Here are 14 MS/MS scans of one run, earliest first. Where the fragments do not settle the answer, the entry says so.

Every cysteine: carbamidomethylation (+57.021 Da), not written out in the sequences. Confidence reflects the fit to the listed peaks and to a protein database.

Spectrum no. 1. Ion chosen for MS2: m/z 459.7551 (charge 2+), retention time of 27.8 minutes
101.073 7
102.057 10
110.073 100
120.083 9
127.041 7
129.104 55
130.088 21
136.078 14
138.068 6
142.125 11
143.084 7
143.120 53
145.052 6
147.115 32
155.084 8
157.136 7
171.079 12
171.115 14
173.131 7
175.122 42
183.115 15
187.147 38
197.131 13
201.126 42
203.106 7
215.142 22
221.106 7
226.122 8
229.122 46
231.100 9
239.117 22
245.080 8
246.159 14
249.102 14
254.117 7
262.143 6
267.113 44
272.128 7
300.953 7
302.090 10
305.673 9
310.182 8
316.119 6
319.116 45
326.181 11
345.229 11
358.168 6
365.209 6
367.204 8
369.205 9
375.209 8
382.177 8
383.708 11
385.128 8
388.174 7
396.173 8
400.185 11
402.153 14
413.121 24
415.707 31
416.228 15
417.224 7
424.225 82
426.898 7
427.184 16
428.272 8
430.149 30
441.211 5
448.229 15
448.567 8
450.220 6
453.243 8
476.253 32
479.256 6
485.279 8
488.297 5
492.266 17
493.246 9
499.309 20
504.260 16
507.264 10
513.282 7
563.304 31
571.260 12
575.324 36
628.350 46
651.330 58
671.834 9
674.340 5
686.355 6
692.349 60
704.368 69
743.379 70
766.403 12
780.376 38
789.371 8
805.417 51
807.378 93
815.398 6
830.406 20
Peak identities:
102.057  E immonium
175.122  y(1)
187.147  a(2)
197.131  b(2)-H2O
215.142  b(2)
375.209  y(3)
476.253  y(4)
575.324  y(5)
686.355  y(6)-H2O
704.368  y(6)
805.417  y(7)
Possible peptides: {"ITEVTAER": "85%"}
Theoretical neutral mass: 917.4818 Da | Precursor error: +15.0 ppm | Explained intensity: 16% | Neutral mass: 917.496 Da | Order not shown by the fragments: A6-E7
Likely also present: IDEAM[+15.9949]VAR, charge 2, m/z 460.74; its peaks: b(2) 229.122, y(2) 246.159, y(3) 345.229, b(3) 358.168, y(4) 492.266, y(5) 563.304, y(6) 692.349, y(7) 807.378

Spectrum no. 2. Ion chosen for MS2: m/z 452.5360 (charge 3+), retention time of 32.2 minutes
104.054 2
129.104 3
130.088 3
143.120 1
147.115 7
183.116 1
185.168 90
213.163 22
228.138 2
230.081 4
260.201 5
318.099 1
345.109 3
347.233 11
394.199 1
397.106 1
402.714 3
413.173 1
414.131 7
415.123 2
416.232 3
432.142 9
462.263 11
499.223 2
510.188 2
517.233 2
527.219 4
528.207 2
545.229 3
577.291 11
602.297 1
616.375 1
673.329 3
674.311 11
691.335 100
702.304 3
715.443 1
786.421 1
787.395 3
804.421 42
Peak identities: nothing assigned
Possible peptides: unknown
Neutral mass: 1354.586 Da

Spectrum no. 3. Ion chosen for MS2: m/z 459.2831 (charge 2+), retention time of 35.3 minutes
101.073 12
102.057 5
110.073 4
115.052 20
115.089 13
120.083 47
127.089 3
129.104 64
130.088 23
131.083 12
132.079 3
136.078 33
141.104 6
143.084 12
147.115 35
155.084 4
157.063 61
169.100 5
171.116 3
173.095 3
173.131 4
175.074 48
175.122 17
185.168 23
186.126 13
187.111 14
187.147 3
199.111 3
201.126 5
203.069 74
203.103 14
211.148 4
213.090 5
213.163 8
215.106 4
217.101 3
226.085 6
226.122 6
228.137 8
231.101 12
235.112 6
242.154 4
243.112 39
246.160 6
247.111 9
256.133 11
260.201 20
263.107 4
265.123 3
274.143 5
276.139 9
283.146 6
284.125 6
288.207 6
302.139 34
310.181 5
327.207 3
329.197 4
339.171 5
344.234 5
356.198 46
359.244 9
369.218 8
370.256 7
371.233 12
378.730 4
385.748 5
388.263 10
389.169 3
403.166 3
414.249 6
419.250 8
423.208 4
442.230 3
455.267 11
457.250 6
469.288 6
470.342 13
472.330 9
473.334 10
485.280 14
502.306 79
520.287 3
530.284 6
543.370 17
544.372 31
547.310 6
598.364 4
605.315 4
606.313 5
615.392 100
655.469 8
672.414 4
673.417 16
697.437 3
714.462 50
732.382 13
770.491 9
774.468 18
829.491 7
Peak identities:
120.083  F immonium
129.104  y(1)-H2O
130.088  y(1)-NH3
147.115  y(1)
235.112  a(2)
260.201  y(2)
263.107  b(2)
385.748  y(7)^2
470.342  y(4)
770.491  y(7)
Possible peptides: {"FDGKPLLK": "30%", "TLRSTLAR": "15%"}
The fragments do not clearly separate these candidates.
Neutral mass: 916.552 Da
Likely also present: AATEALIAR, charge 2, m/z 458.27; its peaks: b(2) 143.084, y(1) 175.122, y(2) 246.160, y(3) 359.244, y(4) 472.330, y(5) 543.370, y(6) 672.414

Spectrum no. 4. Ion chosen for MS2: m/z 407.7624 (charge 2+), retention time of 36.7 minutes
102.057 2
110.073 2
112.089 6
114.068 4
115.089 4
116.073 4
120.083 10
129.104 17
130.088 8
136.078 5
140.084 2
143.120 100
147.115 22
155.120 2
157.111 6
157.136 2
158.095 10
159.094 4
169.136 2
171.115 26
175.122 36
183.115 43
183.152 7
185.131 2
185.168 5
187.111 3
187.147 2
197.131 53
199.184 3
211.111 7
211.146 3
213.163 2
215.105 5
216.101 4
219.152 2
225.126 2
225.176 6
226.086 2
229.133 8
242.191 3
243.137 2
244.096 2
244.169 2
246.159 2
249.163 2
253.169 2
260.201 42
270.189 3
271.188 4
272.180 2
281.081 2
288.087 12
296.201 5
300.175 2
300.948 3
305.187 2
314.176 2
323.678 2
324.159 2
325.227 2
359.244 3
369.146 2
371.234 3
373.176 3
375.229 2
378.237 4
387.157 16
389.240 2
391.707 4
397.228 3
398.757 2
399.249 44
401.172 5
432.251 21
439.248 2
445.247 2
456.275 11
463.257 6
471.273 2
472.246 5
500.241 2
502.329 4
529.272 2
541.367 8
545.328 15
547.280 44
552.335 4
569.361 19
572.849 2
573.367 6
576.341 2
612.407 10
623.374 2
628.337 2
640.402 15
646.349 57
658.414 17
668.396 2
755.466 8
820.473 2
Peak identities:
112.089  R-NH3 immonium
157.111  y(1)-H2O
158.095  y(1)-NH3
175.122  y(1)
229.133  y(2)-NH3
246.159  y(2)
359.244  y(3)
398.757  precursor-H2O^2
399.249  b(3)
439.248  b(4)-NH3
456.275  b(4)
541.367  a(5)
552.335  b(5)-NH3
569.361  b(5)
612.407  a(6)
623.374  b(6)-NH3
640.402  b(6)
Possible peptides: {"KRNGIAR": "50%"}
Neutral mass: 813.510 Da

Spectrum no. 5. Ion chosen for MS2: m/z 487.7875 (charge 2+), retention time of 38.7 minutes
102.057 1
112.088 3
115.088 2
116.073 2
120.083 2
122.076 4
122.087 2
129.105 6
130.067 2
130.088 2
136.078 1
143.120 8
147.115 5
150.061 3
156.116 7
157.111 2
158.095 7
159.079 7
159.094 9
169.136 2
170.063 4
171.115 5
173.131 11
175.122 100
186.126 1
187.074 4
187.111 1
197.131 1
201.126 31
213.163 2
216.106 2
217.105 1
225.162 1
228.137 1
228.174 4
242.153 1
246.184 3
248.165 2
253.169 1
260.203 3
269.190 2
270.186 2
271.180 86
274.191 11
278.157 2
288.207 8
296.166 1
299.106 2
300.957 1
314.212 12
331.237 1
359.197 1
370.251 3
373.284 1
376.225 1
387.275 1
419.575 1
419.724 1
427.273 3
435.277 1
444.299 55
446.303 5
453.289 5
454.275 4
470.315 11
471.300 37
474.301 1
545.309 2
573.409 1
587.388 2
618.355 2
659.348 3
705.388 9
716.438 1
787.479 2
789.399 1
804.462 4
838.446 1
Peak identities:
102.057  E immonium
129.105  y(1)-H2O
130.088  y(1)-NH3
143.120  a(2)
147.115  y(1)
171.115  b(2)
248.165  y(2)
270.186  b(3)
359.197  y(3)-NH3
376.225  y(3)
471.300  y(4)-H2O
618.355  y(5)
705.388  y(6)
804.462  y(7)
Possible peptides: {"GLVSEIQTK": "75%"}
Neutral mass: 973.560 Da

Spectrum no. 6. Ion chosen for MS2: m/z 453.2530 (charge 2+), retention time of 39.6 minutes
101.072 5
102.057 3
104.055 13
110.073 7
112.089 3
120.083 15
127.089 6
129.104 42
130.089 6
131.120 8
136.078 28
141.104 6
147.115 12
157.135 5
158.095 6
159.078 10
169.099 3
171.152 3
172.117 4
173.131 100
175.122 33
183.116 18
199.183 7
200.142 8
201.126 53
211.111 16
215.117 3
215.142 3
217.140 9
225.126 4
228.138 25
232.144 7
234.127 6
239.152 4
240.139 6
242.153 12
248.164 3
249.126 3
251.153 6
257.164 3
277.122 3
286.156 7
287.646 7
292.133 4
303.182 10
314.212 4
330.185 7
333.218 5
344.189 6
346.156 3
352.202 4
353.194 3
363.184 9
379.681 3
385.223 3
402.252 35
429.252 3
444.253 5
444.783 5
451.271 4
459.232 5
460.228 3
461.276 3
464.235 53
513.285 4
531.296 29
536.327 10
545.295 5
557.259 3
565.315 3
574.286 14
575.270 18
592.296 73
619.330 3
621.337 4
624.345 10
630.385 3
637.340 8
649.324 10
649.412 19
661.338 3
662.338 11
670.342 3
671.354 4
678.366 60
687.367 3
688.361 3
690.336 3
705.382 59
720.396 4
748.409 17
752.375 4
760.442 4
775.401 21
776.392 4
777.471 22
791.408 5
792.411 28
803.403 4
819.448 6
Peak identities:
101.072  Q immonium
104.055  M immonium
112.089  R-NH3 immonium
158.095  y(1)-NH3
173.131  a(2)
175.122  y(1)
183.116  b(2)-H2O
201.126  b(2)
215.117  y(2)-NH3
232.144  y(2)
242.153  int. IQ
287.646  y(5)-H2O^2
314.212  b(3)
344.189  y(6)-H2O^2
346.156  y(3)-NH3
353.194  y(6)^2
363.184  y(3)
444.253  precursor-H2O^2
464.235  y(4)
574.286  y(5)-H2O
575.270  y(5)-NH3
592.296  y(5)
687.367  y(6)-H2O
688.361  y(6)-NH3
705.382  y(6)
Possible peptides: {"SLIQTMGR": "95%"}
Theoretical neutral mass: 904.4800 Da | Precursor error: +12.6 ppm | Explained intensity: 43% | Protein's organism: Brochothrix thermosphacta | Neutral mass: 904.491 Da | Order not shown by the fragments: S1-L2
Likely also present: IHTVADVYQSVK, charge 3, m/z 453.92; its peaks: y(1) 147.115, b(2) 251.153, y(3) 333.218, b(3) 352.202, b(4) 451.271, y(4) 461.276, y(5) 624.345, b(6) 637.340

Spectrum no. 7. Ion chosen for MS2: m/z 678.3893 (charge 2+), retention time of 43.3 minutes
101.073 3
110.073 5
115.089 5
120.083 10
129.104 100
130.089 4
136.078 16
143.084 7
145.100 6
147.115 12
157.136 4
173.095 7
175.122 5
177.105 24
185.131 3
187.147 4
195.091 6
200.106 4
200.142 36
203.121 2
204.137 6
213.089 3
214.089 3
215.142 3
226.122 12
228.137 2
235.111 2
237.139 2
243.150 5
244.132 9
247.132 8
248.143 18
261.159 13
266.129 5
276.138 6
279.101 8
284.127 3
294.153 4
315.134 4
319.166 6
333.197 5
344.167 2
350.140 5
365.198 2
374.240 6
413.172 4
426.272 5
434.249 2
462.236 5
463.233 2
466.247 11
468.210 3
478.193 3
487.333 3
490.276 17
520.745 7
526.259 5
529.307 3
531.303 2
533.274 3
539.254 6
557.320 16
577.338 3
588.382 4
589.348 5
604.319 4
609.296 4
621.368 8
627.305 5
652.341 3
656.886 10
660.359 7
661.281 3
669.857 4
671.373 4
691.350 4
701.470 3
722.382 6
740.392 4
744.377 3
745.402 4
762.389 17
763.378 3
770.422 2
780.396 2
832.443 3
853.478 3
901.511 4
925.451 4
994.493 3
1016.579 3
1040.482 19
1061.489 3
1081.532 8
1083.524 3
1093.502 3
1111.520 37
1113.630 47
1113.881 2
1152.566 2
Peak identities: nothing assigned
Possible peptides: unknown
Neutral mass: 1354.764 Da

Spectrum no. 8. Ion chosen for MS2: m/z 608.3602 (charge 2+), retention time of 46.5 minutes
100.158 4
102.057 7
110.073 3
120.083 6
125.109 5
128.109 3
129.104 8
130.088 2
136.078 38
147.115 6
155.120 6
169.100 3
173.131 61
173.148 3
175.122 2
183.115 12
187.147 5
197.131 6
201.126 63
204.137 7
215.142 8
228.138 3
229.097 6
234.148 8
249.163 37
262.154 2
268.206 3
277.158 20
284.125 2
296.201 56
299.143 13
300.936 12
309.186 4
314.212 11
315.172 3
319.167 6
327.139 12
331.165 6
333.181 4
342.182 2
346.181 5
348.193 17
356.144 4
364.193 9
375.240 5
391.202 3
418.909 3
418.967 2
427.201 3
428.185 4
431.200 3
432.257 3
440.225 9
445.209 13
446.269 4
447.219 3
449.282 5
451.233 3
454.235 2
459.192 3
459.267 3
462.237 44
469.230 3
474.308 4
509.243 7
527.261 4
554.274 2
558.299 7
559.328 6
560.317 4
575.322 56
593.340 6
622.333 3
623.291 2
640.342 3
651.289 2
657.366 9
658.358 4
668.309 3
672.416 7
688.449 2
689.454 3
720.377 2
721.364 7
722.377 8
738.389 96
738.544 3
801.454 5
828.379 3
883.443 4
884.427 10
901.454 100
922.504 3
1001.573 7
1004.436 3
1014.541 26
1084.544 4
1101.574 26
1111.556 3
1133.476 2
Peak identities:
102.057  E immonium
129.104  y(1)-H2O
130.088  y(1)-NH3
147.115  y(1)
187.147  a(2)
197.131  b(2)-H2O
215.142  b(2)
296.201  b(3)-H2O
314.212  b(3)
559.328  y(5)
672.416  y(6)
801.454  y(7)
1001.573  y(9)
Possible peptides: {"LTVTEIGNQLK": "80%"}
Neutral mass: 1214.706 Da
Likely also present: LSIYYLNNSK, charge 2, m/z 607.84; its peaks: b(2) 201.126, y(2) 234.148, y(3) 348.193, y(4) 462.237, y(5) 575.322, b(5) 640.342, y(6) 738.389, y(7) 901.454, y(8) 1014.541, y(9) 1101.574

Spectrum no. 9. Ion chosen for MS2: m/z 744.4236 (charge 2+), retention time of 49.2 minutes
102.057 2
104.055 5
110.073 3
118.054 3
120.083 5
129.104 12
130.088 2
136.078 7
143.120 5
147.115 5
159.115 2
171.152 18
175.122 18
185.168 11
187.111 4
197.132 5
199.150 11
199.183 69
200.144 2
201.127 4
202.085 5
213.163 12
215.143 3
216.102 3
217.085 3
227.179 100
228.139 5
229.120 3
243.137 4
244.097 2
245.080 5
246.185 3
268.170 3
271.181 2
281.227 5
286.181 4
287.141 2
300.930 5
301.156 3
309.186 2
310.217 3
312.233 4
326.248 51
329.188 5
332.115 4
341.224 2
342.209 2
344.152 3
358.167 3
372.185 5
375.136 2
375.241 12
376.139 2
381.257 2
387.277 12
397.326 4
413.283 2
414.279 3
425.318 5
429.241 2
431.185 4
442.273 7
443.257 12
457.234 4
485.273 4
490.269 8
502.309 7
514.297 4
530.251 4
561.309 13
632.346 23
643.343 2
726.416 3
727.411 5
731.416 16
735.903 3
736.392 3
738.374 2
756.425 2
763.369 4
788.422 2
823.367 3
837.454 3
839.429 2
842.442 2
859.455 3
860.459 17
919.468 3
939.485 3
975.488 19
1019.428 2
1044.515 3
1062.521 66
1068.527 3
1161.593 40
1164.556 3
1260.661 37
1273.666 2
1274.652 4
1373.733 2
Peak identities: nothing assigned
Possible peptides: no reliable match
Neutral mass: 1486.833 Da

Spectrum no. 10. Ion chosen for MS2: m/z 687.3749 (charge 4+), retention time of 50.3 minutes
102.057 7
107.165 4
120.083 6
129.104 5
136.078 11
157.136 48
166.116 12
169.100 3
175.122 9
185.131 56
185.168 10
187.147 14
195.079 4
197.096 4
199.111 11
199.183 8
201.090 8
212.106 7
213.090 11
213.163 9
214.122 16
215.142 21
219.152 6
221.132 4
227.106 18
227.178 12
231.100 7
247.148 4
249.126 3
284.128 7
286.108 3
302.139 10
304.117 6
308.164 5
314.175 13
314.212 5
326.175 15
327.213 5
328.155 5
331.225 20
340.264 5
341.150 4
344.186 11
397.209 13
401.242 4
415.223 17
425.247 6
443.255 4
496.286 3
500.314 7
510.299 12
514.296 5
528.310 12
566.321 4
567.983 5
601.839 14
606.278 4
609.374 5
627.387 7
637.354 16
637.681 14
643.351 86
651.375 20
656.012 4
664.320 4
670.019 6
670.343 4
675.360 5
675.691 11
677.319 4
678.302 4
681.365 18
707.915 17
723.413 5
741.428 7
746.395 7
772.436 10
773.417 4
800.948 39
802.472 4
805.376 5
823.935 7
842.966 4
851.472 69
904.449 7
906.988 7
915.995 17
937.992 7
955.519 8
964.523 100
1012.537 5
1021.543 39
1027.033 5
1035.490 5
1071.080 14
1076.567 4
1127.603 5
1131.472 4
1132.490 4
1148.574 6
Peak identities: nothing assigned
Possible peptides: unknown
Neutral mass: 2745.470 Da

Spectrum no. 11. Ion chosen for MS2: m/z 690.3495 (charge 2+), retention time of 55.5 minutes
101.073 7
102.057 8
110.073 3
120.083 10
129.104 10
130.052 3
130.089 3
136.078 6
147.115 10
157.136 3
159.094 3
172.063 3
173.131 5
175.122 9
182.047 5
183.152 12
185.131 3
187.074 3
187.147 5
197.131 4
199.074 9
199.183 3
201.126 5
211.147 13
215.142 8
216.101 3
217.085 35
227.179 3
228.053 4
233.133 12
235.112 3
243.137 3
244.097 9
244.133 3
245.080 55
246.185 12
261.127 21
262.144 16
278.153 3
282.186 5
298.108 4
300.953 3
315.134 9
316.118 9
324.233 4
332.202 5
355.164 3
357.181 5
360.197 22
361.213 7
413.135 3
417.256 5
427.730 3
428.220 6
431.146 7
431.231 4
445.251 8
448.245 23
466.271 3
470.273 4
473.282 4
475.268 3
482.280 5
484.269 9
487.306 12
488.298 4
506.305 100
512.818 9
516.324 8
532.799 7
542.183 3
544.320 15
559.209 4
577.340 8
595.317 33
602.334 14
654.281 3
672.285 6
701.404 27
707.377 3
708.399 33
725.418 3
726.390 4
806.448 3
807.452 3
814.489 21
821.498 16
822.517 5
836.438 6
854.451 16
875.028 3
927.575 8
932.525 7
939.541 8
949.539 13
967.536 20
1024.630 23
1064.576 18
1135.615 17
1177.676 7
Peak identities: nothing assigned
Possible peptides: no confident match
Neutral mass: 1378.684 Da

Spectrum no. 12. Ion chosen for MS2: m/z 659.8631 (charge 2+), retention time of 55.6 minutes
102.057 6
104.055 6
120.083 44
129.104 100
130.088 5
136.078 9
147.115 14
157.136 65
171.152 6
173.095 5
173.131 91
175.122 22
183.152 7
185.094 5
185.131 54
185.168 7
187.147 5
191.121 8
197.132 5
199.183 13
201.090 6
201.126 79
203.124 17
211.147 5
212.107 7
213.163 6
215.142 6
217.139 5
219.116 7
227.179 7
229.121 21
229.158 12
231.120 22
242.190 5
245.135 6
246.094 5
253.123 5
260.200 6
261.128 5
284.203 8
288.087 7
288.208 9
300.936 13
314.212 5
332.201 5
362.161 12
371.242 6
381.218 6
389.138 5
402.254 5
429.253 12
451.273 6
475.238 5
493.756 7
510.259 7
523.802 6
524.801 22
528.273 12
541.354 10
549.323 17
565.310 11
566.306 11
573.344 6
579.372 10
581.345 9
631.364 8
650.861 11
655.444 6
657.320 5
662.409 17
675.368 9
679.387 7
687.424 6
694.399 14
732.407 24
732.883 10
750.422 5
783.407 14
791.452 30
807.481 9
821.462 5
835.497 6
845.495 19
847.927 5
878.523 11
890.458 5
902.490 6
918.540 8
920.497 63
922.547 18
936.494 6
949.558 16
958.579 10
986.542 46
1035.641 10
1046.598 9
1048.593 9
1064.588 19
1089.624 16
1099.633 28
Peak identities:
102.057  E immonium
104.055  M immonium
129.104  y(1)-H2O
130.088  y(1)-NH3
147.115  y(1)
201.126  a(2)
229.121  b(2)
381.218  b(4)-H2O
510.259  b(5)-H2O
528.273  b(5)
650.861  precursor-H2O^2
675.368  y(6)-NH3
791.452  y(7)
902.490  y(8)-H2O
920.497  y(8)
Possible peptides: {"LDGLEVAAQM[+15.9949]KK": "60%"}
Neutral mass: 1317.712 Da
Likely also present: MVMLLTNAASIR, charge 2, m/z 660.37; its peaks: y(1) 175.122, b(2) 231.120, y(2) 288.208, b(3) 362.161, y(6) 631.364, y(7) 732.407, y(8) 845.495, y(9) 958.579, y(10) 1089.624

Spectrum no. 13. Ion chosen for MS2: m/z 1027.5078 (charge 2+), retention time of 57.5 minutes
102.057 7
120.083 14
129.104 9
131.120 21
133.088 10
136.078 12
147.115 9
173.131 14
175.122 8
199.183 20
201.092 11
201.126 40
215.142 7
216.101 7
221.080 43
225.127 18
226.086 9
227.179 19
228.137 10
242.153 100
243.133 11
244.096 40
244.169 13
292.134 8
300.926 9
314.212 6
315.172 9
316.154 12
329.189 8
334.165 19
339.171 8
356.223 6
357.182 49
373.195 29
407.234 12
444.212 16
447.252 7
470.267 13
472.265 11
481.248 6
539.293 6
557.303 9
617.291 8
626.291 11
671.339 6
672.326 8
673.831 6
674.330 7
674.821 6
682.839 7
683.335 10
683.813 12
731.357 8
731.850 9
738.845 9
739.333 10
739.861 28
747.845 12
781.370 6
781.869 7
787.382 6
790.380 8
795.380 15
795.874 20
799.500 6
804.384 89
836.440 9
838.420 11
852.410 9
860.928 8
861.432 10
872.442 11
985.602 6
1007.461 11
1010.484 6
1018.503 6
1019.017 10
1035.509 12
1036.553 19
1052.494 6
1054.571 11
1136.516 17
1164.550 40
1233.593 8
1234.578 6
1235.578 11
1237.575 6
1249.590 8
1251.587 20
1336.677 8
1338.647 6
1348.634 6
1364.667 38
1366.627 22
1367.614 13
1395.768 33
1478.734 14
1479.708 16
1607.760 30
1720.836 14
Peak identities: nothing assigned
Possible peptides: not identified
Neutral mass: 2053.001 Da

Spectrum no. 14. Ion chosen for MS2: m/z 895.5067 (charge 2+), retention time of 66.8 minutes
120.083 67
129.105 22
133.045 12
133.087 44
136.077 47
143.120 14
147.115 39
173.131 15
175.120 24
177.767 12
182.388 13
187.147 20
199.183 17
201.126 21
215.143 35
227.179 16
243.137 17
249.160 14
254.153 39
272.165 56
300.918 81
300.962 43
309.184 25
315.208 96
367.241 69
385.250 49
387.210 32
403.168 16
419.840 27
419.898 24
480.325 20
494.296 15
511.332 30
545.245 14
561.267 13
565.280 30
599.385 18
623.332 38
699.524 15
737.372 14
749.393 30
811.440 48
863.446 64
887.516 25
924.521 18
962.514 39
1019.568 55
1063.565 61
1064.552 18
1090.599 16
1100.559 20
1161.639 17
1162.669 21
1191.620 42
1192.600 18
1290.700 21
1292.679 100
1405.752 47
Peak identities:
120.083  F immonium
143.120  a(2)
173.131  int. TV-CO
175.120  y(1)
187.147  int. IT-CO
199.183  int. IL-CO
201.126  int. TV
215.143  int. IT
227.179  int. IL
254.153  b(3)-H2O
272.165  b(3)
367.241  b(4)-H2O
385.250  b(4)
480.325  b(5)-H2O
565.280  y(4)
599.385  b(6)
749.393  y(6)
863.446  y(7)
962.514  y(8)
1063.565  y(9)
1191.620  y(10)
1292.679  y(11)
1405.752  y(12)
Possible peptides: {"GITILTQTVNALFNER": "99%"}
Theoretical neutral mass: 1788.9734 Da | Precursor error: +14.2 ppm | Explained intensity: 48% | Neutral mass: 1788.999 Da | Order not shown by the fragments: G1-T3, A11-L12, F13-E15

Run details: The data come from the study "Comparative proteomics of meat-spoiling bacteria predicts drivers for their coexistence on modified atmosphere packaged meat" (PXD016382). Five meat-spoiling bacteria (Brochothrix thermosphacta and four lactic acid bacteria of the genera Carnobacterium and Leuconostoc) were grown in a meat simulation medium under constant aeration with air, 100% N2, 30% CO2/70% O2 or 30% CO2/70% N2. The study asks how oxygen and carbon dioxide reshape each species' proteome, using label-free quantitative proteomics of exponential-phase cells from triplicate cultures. Conditions of this sample: material: bacterial cells; medium: meat simulation medium; time: exponential growth phase. The digestion used trypsin. MS instrument: Q Exactive HF-X | fragmentation: HCD.